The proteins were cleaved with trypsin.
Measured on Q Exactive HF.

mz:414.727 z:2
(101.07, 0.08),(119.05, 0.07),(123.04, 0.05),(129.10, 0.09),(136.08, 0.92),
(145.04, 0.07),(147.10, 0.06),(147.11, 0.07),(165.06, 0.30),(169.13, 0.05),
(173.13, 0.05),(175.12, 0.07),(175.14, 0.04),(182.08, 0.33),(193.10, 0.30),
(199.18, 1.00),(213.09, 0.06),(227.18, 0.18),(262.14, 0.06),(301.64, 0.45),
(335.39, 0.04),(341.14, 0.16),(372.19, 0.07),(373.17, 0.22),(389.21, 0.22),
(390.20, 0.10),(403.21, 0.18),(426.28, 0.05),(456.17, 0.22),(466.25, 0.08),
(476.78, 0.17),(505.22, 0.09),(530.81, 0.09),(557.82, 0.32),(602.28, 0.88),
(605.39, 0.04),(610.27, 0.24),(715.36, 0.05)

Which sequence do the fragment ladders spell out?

Neutral precursor mass: 827.439 Da, from m/z 414.727 at charge 2+.

y-ion ladder, read starting at the C-terminus, from H2O plus a proton (19.018):
y1 147.11: +128.09 = K
y2 262.14: +115.03 = D
y3 390.20: +128.06 = Q
y4 505.22: +115.02 = D
y5 602.28: +97.06 = P
y6 715.36: +113.08 = L/I
Whole peptide (MH+) minus the last y ion: 113.09 = L/I

With a calculated mass of 827.439 Da, ILPDQDK is the matched peptide. Note that the steps do not separate L from I.

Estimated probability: 0.99
Identified fragments:
* 101.07 = imm(Q)
* 129.10 = y1-H2O
* 147.11 = y1
* 199.18 = a2
* 213.09 = int PD
* 227.18 = b2
* 262.14 = y2
* 301.64 = y5++
* 341.14 = int PDQ
* 372.19 = y3-H2O
* 373.17 = y3-NH3
* 390.20 = y3
* 456.17 = int PDQD
* 505.22 = y4
* 602.28 = y5
* 715.36 = y6